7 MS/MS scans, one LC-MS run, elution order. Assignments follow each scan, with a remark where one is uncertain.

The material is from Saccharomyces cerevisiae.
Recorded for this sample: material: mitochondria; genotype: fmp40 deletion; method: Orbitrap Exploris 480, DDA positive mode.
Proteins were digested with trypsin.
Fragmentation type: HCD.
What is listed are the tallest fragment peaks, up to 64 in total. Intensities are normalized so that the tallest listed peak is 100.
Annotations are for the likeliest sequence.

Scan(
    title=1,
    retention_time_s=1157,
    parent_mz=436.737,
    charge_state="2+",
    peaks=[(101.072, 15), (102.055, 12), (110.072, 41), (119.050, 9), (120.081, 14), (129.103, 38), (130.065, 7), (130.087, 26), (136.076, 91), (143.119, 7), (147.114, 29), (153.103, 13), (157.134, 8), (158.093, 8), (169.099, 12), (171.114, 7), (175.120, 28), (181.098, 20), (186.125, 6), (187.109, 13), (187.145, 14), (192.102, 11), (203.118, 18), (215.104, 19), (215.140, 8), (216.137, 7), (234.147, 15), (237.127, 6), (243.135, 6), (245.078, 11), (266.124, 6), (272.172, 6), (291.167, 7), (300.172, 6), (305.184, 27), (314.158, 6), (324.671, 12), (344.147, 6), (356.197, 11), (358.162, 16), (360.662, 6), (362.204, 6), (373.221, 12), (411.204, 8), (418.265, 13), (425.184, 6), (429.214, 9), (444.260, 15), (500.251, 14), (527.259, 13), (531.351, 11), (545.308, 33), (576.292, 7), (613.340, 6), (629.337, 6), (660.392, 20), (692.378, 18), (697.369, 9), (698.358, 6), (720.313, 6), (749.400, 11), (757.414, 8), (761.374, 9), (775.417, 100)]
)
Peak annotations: 120.081 = immonium F, 153.103 = a2, 158.093 = y1-NH3, 175.120 = y1, 181.098 = b2, 300.172 = a3, 356.197 = y3-NH3, 373.221 = y3, 411.204 = b4-H2O, 429.214 = b4, 444.260 = y4, 500.251 = b5, 545.308 = y5, 692.378 = y6, 698.358 = b7, 749.400 = y7
Sequence: [Delta:H(2)C(2)]-PGFTAPTR, 0.70; else none of these, 0.30

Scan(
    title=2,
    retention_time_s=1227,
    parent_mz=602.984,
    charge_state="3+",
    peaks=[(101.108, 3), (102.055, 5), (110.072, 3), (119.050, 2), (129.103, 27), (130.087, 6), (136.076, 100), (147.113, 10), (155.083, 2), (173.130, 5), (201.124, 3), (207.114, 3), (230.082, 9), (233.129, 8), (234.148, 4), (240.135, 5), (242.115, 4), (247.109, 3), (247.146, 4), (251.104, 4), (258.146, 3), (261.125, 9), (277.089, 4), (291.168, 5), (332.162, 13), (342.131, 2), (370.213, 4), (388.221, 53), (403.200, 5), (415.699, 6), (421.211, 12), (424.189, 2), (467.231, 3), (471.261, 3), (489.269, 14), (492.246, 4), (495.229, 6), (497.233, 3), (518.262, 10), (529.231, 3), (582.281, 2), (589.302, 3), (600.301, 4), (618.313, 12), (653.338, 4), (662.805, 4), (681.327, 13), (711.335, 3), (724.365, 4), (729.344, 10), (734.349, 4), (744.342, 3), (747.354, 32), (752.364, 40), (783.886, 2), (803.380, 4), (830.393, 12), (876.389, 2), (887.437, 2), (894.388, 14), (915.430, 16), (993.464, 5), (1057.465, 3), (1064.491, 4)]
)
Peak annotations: 101.108 = immonium K, 102.055 = immonium E, 129.103 = y1-H2O, 130.087 = y1-NH3, 147.113 = y1, 207.114 = a2, 258.146 = y3-NH3, 518.262 = y5, 589.302 = y6
Sequence: SFKPGIERM[Oxidation]RAENAGK, 0.20; else KLSSYAQSHLENTSIK as its M+1 isotope, 0.05; else none of these, 0.75

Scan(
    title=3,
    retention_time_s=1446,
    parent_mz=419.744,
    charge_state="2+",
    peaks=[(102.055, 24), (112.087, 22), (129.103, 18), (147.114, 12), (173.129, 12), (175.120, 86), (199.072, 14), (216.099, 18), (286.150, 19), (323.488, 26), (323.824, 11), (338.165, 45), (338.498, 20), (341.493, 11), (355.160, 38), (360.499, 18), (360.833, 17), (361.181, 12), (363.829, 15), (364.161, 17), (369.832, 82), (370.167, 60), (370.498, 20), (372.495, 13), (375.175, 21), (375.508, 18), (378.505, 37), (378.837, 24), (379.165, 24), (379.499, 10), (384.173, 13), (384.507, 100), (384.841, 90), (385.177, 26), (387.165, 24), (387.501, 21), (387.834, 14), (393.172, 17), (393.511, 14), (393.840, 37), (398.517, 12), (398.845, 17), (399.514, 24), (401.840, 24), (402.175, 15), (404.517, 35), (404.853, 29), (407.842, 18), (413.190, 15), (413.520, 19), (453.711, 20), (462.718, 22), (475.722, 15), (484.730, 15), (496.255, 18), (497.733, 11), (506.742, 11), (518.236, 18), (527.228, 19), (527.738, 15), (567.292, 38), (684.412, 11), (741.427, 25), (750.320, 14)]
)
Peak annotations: 102.055 = immonium E, 112.087 = immonium R-NH3, 175.120 = y1, 286.150 = y2-H2O, 361.181 = y3, 684.412 = y6, 741.427 = y7
Sequence: PGPLLGER, 0.60; else none of these, 0.40

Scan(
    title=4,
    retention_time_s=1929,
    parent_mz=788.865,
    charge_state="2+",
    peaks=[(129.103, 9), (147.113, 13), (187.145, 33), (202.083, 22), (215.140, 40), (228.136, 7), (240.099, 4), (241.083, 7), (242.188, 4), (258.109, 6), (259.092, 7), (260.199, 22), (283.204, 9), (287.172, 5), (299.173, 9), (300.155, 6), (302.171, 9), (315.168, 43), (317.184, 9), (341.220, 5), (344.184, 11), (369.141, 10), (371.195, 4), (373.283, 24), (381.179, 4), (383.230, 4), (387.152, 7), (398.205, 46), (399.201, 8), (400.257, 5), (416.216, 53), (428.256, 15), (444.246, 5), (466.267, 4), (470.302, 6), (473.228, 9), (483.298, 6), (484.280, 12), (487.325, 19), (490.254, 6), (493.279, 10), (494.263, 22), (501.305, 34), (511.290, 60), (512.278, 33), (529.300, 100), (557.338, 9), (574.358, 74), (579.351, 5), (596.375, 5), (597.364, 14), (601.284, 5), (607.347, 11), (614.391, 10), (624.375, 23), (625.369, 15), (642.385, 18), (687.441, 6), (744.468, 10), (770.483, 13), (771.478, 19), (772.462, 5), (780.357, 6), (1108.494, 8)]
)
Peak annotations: none made
Sequence: unknown

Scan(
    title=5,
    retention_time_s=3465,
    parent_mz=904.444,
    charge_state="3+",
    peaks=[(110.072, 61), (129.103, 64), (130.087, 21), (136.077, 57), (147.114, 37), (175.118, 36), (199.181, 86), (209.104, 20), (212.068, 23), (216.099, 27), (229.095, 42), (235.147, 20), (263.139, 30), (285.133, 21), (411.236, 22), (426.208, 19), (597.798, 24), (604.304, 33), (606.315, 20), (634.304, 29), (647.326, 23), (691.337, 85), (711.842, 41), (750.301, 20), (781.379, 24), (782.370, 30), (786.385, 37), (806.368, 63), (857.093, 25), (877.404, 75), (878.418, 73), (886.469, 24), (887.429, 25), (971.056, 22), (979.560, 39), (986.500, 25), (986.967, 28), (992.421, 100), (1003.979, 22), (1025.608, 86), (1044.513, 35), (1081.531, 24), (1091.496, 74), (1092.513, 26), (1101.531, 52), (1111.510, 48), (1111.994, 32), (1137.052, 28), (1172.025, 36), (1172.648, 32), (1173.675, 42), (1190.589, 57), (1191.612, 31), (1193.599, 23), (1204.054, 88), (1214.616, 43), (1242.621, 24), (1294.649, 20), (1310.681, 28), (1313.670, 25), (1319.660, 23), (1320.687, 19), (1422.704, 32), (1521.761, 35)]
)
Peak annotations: 175.118 = y1, 212.068 = b2-NH3, 229.095 = b2, 597.798 = b10++, 604.304 = y6, 691.337 = y7, 711.842 = b12++, 806.368 = y8, 877.404 = y9, 986.967 = y19++, 992.421 = y10, 1091.496 = y11, 1111.510 = b21++, 1137.052 = y21++, 1193.599 = y22++, 1422.704 = b12, 1521.761 = b13
Sequence: NNPLWNPSRDDLVVVDAN[Deamidated]SGGSLDR, 0.99
Chemical formula: C114H179N35O42
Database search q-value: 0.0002

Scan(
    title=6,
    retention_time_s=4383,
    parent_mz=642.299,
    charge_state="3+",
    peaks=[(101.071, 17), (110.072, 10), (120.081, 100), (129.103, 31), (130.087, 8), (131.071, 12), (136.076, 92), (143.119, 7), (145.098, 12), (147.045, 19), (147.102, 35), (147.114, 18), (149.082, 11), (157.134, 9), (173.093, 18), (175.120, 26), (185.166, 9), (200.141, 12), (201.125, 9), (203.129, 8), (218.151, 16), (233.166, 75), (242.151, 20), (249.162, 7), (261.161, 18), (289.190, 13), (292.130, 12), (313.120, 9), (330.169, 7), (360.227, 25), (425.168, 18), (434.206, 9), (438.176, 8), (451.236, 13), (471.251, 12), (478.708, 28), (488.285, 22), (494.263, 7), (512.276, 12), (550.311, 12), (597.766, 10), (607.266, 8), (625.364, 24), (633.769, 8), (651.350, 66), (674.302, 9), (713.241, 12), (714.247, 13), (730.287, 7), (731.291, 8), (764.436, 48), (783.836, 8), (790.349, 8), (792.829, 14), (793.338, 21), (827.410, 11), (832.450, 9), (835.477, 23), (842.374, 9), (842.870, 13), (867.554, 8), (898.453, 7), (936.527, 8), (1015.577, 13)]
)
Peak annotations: 101.071 = a2, 120.081 = immonium F, 136.076 = immonium Y, 175.120 = y1, 242.151 = b3, 434.206 = y3-NH3, 451.236 = y3, 783.836 = y13-H2O++, 827.410 = y6, 842.374 = y14++, 842.870 = y14++ M+1, 898.453 = y7
Sequence: GALVYVEADAANYVFER with a calcium ion in place of two protons (+37.947 Da) (unlocalised), 0.40; else none of these, 0.60

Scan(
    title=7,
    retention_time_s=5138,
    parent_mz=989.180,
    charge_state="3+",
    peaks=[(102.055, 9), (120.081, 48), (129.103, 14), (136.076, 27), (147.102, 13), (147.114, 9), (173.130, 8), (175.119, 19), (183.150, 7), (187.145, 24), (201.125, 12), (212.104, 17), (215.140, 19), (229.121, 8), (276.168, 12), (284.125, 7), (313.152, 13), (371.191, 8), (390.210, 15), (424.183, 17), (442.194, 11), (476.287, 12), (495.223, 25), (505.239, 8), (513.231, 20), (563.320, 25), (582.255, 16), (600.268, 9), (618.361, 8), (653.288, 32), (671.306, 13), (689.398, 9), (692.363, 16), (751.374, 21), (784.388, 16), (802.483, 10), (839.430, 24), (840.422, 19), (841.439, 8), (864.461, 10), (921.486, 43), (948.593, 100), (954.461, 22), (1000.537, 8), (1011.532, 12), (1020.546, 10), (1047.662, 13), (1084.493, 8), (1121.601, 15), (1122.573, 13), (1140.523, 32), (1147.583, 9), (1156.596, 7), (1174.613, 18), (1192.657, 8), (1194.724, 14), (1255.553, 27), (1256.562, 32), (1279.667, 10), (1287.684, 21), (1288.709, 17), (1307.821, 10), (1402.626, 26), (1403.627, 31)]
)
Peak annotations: 102.055 = immonium E, 120.081 = immonium F, 136.076 = immonium Y, 175.119 = y1, 183.150 = a2, 313.152 = int(PNT), 390.210 = y4, 505.239 = y5, 751.374 = y7, 864.461 = y8, 921.486 = y9, 1011.532 = b10, 1020.546 = y10, 1121.601 = y11, 1156.596 = b11-H2O, 1174.613 = b11, 1279.667 = y13, 1287.684 = b12
Sequence: LPN[Deamidated]GLTIATEYIPNTSSATVGIFVDAGSR, 0.75; else none of these, 0.25